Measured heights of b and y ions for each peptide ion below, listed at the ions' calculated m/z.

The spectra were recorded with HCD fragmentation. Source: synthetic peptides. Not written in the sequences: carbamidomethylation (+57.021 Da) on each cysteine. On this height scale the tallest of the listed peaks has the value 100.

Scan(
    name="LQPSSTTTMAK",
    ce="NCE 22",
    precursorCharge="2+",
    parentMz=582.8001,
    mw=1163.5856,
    masses=np.array([923.45, 826.40, 526.26, 462.23, 242.15]),
    heights=np.array([100, 1, 1, 43, 61]),
    ann=["y(9)", "y(8)", "y(10)²⁺", "y(9)²⁺", "b(2)"]
)

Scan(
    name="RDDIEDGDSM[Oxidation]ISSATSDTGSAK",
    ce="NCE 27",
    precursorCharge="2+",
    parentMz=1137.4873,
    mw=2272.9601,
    masses=np.array([1811.72, 1530.66, 1358.61, 1263.52, 1011.46, 916.36, 766.36, 744.32, 463.25, 387.16, 272.14]),
    heights=np.array([11, 33, 22, 11, 22, 56, 11, 100, 56, 22, 22]),
    ann=["b(17)", "y(16)", "y(14)", "b(11)", "y(11)", "b(8)", "y(8)", "b(6)", "y(5)", "b(3)", "b(2)"]
)

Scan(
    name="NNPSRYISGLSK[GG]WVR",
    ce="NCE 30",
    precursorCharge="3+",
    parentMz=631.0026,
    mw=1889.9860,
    masses=np.array([1102.56, 1046.57, 989.48, 959.54, 932.46, 902.52, 888.98, 845.43, 831.96, 789.44, 783.43, 739.91, 732.34, 702.40, 569.28, 523.79, 480.27, 460.27, 451.76, 395.22, 366.67, 351.71, 274.19, 229.09, 175.12]),
    heights=np.array([2, 10, 4, 4, 1, 2, 3, 3, 100, 17, 5, 1, 3, 5, 1, 2, 2, 8, 2, 4, 1, 1, 3, 10, 5]),
    ann=["b(10)", "y(8)", "b(9)", "y(7)", "b(8)", "y(6)", "y(14)²⁺", "b(7)", "y(13)²⁺", "y(5)", "y(12)²⁺", "y(11)²⁺", "b(6)", "y(4)", "b(5)", "y(8)²⁺", "y(7)²⁺", "y(3)", "y(6)²⁺", "y(5)²⁺", "b(6)²⁺", "y(4)²⁺", "y(2)", "b(2)", "y(1)"]
)

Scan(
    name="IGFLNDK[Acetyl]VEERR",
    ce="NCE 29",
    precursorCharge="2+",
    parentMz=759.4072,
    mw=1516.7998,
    masses=np.array([1343.70, 1187.59, 1087.55, 1058.55, 929.51, 858.48, 702.87, 688.37, 674.35, 660.34, 600.82, 589.31, 487.26, 460.26, 431.27, 429.74, 331.22, 318.18, 175.12]),
    heights=np.array([16, 7, 8, 10, 3, 42, 16, 3, 18, 24, 14, 4, 8, 17, 4, 100, 29, 28, 27]),
    ann=["b(11)", "b(10)", "y(8)", "b(9)", "b(8)", "y(6)", "y(11)²⁺", "y(5)", "y(10)²⁺", "b(6)", "y(9)²⁺", "y(4)", "y(7)²⁺", "y(3)", "b(4)", "y(6)²⁺", "y(2)", "b(3)", "y(1)"]
)

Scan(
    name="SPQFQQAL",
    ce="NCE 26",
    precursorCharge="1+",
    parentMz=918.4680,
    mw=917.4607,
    masses=np.array([831.44, 787.37, 734.38, 716.34, 606.32, 588.28, 460.22, 459.26, 331.20, 313.15]),
    heights=np.array([16, 100, 7, 96, 18, 89, 44, 19, 11, 21]),
    ann=["y(7)", "b(7)", "y(6)", "b(6)", "y(5)", "b(5)", "b(4)", "y(4)", "y(3)", "b(3)"]
)

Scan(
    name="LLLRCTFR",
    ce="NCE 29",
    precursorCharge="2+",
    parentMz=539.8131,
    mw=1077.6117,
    masses=np.array([904.51, 757.44, 583.27, 496.36, 483.27, 426.73, 423.24, 322.19, 227.18, 175.12]),
    heights=np.array([66, 21, 34, 12, 7, 13, 4, 7, 66, 100]),
    ann=["b(7)", "b(6)", "y(4)", "b(4)", "y(7)²⁺", "y(6)²⁺", "y(3)", "y(2)", "b(2)", "y(1)"]
)

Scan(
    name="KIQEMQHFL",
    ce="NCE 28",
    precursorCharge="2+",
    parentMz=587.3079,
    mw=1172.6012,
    masses=np.array([1045.51, 932.43, 895.45, 804.37, 758.39, 675.33, 630.33, 544.29, 523.26, 521.76, 499.29, 466.72, 448.23, 416.23, 370.24, 279.17, 242.19, 132.10]),
    heights=np.array([26, 37, 51, 15, 48, 10, 6, 5, 2, 51, 3, 2, 100, 23, 5, 30, 9, 2]),
    ann=["y(8)", "y(7)", "b(7)", "y(6)", "b(6)", "y(5)", "b(5)", "y(4)", "y(8)²⁺", "b(8)²⁺", "b(4)", "y(7)²⁺", "b(7)²⁺", "y(3)", "b(3)", "y(2)", "b(2)", "y(1)"]
)

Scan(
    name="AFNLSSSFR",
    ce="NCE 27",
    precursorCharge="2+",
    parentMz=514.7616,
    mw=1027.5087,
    masses=np.array([957.48, 810.41, 696.37, 583.28, 533.27, 496.25, 479.24, 446.24, 409.22, 405.71, 333.16, 322.19, 219.11, 175.12]),
    heights=np.array([2, 85, 37, 100, 2, 28, 5, 6, 6, 3, 39, 2, 32, 3]),
    ann=["y(8)", "y(7)", "y(6)", "y(5)", "b(5)", "y(4)", "y(8)²⁺", "b(4)", "y(3)", "y(7)²⁺", "b(3)", "y(2)", "b(2)", "y(1)"]
)

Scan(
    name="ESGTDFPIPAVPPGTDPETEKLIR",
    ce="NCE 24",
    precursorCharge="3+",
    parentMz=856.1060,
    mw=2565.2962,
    masses=np.array([1452.77, 1355.72, 1114.54, 1039.07, 1015.47, 985.57, 965.54, 917.01, 860.47, 847.38, 776.42, 734.30, 726.89, 678.36, 637.25, 493.29, 490.18, 375.15]),
    heights=np.array([16, 3, 9, 5, 3, 6, 23, 2, 44, 9, 4, 1, 100, 2, 8, 5, 3, 1]),
    ann=["y(13)", "y(12)", "b(11)", "y(19)²⁺", "b(10)", "y(8)", "y(18)²⁺", "y(17)²⁺", "y(16)²⁺", "b(8)", "y(14)²⁺", "b(7)", "y(13)²⁺", "y(12)²⁺", "b(6)", "y(8)²⁺", "b(5)", "b(4)"]
)

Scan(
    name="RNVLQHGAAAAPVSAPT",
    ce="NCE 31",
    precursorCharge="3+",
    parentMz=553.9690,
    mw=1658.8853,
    masses=np.array([1089.59, 1018.55, 748.42, 722.39, 713.38, 686.88, 643.36, 611.36, 593.83, 545.30, 509.78, 483.30, 474.26, 438.74, 403.23, 374.71, 288.16, 217.12, 120.07]),
    heights=np.array([14, 3, 2, 3, 9, 7, 11, 3, 7, 85, 34, 1, 17, 7, 3, 1, 4, 100, 2]),
    ann=["b(11)", "b(10)", "b(6)", "b(15)²⁺", "y(8)", "b(14)²⁺", "b(13)²⁺", "b(5)", "b(12)²⁺", "b(11)²⁺", "b(10)²⁺", "b(4)", "y(5)", "b(8)²⁺", "b(7)²⁺", "b(6)²⁺", "y(3)", "y(2)", "y(1)"]
)

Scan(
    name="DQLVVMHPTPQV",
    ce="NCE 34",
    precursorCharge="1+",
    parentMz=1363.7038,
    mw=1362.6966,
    masses=np.array([1248.68, 1246.62, 1120.62, 1021.51, 1007.53, 920.47, 908.47, 823.41, 809.40, 686.35, 678.36, 555.31, 541.30, 456.25, 444.25, 357.18, 343.20, 246.14, 244.09]),
    heights=np.array([5, 5, 3, 25, 4, 9, 12, 81, 19, 37, 38, 99, 39, 100, 18, 65, 86, 4, 28]),
    ann=["y(11)", "b(11)", "y(10)", "b(9)", "y(9)", "b(8)", "y(8)", "b(7)", "y(7)", "b(6)", "y(6)", "b(5)", "y(5)", "b(4)", "y(4)", "b(3)", "y(3)", "y(2)", "b(2)"]
)

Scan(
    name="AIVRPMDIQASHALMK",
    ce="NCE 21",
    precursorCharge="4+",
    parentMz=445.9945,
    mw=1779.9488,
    masses=np.array([757.40, 686.37, 671.34, 660.35, 570.64, 532.95, 499.93, 499.78, 443.23, 379.20, 185.13, 147.11]),
    heights=np.array([3, 2, 1, 2, 8, 100, 4, 3, 1, 1, 7, 1]),
    ann=["y(7)", "y(6)", "y(12)²⁺", "b(12)²⁺", "y(15)³⁺", "y(14)³⁺", "y(13)³⁺", "y(9)²⁺", "y(8)²⁺", "y(7)²⁺", "b(2)", "y(1)"]
)

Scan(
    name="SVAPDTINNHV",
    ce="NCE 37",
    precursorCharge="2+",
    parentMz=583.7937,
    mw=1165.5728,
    masses=np.array([980.48, 909.44, 812.39, 697.36, 596.32, 483.23, 455.22, 369.19, 258.14, 255.15, 187.11, 118.09]),
    heights=np.array([10, 22, 37, 32, 15, 22, 20, 14, 11, 33, 100, 4]),
    ann=["y(9)", "y(8)", "y(7)", "y(6)", "y(5)", "y(4)", "y(8)²⁺", "y(3)", "b(3)", "y(2)", "b(2)", "y(1)"]
)